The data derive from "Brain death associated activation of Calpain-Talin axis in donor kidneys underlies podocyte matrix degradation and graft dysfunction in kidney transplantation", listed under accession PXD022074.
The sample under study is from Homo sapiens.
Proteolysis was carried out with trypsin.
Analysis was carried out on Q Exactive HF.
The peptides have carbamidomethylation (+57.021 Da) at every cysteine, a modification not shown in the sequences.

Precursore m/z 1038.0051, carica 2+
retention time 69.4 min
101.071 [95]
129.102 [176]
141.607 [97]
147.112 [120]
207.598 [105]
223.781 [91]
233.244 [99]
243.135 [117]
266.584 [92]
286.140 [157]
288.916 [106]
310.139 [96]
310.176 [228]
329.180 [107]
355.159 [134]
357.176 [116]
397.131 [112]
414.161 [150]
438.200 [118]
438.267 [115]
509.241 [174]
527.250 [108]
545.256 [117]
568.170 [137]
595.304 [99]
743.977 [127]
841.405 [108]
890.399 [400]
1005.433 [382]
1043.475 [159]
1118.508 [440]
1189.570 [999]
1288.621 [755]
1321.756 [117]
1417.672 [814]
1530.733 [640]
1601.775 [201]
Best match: GDLSTALEVAIDCYEKYK
Confidence: very high, 99%
Competing matches: none close
Modifications: only the fixed ones | Intensity explained: 74% | Bond coverage: 12 of 17 | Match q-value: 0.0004 | Organism: Homo sapiens | Neutral mass: 2073.996 Da | Order not fixed by the main ion series: G1-L3, S4-T5, C13-E15
Fragment annotation: 147.112 (y1), 310.176 (y2), 438.267 (y3), 890.399 (y6), 1005.433 (y7), 1118.508 (y8), 1189.570 (y9), 1288.621 (y10), 1417.672 (y11), 1530.733 (y12), 1601.775 (y13), 286.140 (b3), 545.256 (b6), 129.102 (y1-H2O), 355.159 (b4-H2O), 527.250 (b6-H2O), 243.135 (internal LE), 568.170 (internal DCYE)